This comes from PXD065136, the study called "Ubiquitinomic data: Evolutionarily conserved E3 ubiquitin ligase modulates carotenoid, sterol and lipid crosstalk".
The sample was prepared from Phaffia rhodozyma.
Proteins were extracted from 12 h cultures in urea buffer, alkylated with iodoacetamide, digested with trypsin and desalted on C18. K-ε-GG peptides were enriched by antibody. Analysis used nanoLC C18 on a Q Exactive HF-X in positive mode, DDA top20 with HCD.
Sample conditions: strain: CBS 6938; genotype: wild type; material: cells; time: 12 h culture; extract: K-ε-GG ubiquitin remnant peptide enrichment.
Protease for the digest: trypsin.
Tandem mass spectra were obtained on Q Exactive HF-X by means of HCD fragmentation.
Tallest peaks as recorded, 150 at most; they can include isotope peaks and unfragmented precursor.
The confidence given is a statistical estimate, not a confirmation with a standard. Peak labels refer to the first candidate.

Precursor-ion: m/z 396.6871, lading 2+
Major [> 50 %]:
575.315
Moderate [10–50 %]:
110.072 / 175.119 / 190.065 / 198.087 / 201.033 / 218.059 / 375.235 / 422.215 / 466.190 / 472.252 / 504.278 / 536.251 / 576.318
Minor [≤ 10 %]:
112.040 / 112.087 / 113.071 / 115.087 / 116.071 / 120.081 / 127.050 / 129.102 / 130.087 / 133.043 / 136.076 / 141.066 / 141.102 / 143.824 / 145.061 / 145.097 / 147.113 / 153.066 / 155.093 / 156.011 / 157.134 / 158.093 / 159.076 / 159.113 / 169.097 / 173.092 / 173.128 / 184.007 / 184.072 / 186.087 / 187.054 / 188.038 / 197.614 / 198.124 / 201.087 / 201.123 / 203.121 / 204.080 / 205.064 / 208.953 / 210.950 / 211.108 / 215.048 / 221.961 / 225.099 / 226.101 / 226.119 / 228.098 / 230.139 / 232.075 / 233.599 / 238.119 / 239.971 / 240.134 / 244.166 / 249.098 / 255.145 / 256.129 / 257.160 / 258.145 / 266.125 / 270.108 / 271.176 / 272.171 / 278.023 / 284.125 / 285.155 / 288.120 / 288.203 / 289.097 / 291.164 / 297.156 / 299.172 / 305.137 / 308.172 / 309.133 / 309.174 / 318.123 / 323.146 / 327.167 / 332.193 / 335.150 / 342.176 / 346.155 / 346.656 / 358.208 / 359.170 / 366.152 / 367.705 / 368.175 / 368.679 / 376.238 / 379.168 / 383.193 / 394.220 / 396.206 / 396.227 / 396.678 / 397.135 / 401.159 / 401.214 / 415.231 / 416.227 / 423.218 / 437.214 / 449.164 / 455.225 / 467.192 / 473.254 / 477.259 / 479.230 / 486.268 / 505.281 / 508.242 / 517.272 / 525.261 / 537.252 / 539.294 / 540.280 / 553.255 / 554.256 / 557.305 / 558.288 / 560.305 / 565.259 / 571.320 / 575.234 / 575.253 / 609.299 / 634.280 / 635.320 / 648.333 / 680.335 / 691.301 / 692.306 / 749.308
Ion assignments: R-NH3 immonium = 112.087, C(cam) immonium = 133.043, y(1)-NH3 = 158.093, internal-AE-CO = 173.092, internal-SL-CO = 173.128, y(1) = 175.119, a(2) = 190.065, internal-AE = 201.087, internal-SL = 201.123, internal-C[Carbamidomethyl]A-CO = 204.080, b(2) = 218.059, internal-C[Carbamidomethyl]A = 232.075, internal-AES-H2O = 270.108, y(2)-NH3 = 271.176, internal-AES = 288.120, y(2) = 288.203, b(3) = 289.097, y(3)-NH3 = 358.208, y(6)-H2O++ = 359.170, y(6)++ = 368.175, y(6)++ iso1 = 368.679, y(3) = 375.235, y(3) iso1 = 376.238, y(4)-H2O = 486.268, y(4) = 504.278, y(4) iso1 = 505.281, y(5)-H2O = 557.305, y(5)-NH3 = 558.288, y(5) = 575.315, y(5) iso1 = 576.318
Rank 1: GC[Carbamidomethyl]AESLR
Match confidence: almost certain
Modifications: carbamidomethylation on C2; Formula: C30H53N11O12S; Theoretical neutral mass: 791.3596 Da; Matched intensity: 45%; Bonds covered: 6 of 6; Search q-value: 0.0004; Protein: adenosylhomocysteinase (A0A0F7SM14); Species: Phaffia rhodozyma; Observed mass: 791.360 Da